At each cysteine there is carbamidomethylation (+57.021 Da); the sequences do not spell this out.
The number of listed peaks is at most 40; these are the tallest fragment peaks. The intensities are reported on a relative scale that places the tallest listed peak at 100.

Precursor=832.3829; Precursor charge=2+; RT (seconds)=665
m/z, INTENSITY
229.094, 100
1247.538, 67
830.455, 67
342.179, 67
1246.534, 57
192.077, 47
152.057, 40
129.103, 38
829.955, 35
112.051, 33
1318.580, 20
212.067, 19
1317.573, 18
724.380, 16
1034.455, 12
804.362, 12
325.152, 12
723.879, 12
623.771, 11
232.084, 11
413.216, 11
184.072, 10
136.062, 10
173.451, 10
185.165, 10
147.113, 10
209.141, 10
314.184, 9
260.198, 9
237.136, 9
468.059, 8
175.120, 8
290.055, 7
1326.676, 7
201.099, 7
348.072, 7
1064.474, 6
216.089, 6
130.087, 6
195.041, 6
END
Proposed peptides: {"VDNSALNGEAEECKK": 0.60, "anything else": 0.40}
Identified fragments:
y1 147.113
y9 1064.474
y1-H2O 129.103
y1-NH3 130.087
y12-NH3 1318.580

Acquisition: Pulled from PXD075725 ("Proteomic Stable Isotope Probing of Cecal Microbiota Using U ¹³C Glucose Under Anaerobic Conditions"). Experimental condition: organism: mouse cecal microbiota; treatment: 100% U-13C glucose labelling; medium: deoxygenated M9 medium with 0.3 g/L sodium thioglycolate; setting: anaerobic incubation. Digest: trypsin. The instrument in this experiment was Orbitrap Fusion Lumos; ions were fragmented by HCD.